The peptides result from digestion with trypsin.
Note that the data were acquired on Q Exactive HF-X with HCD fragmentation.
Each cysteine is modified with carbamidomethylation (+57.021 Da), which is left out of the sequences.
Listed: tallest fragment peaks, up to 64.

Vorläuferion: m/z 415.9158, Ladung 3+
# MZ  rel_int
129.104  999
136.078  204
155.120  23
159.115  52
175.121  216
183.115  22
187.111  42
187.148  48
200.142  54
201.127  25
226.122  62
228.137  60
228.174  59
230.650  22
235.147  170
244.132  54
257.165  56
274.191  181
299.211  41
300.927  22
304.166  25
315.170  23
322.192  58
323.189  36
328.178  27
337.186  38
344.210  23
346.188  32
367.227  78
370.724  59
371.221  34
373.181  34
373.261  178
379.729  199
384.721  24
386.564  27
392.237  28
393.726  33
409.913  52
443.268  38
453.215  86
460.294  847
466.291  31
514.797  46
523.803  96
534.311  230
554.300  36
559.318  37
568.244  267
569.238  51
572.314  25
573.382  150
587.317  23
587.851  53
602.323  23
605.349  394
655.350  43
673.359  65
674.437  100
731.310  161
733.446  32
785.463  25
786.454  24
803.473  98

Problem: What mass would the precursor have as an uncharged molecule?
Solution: Using (m/z − 1.00728) × 3, the mass is 1244.726 Da.

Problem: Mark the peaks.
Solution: {"y1": 175.121, "y2": 274.191, "y3": 373.261, "y4": 460.294, "y4²⁺": 230.650, "y5": 573.382, "y7": 803.473, "y8²⁺": 466.291, "y9²⁺": 523.803, "y10²⁺": 587.851, "y10³⁺": 392.237, "b2": 200.142, "b3": 315.170, "b4": 443.268, "b5": 572.314, "b6": 673.359, "b6²⁺": 337.186, "b7": 786.454, "b7²⁺": 393.726, "y2-NH3": 257.165, "y7-H2O": 785.463, "y9-H2O²⁺": 514.797, "b2-NH3": 183.115, "b5-H2O": 554.300, "b6-H2O": 655.350, "b6-H2O²⁺": 328.178, "b7-H2O²⁺": 384.721, "p-H2O³⁺": 409.913}

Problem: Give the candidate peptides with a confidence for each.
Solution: AKDKETLSVVR
Confidence in the match: almost certain, 99%
Probable co-eluting peptide: VKAPYVR [z=2] - b2 228.174, b3 299.211, y4 534.311, y5 605.349, y6 733.446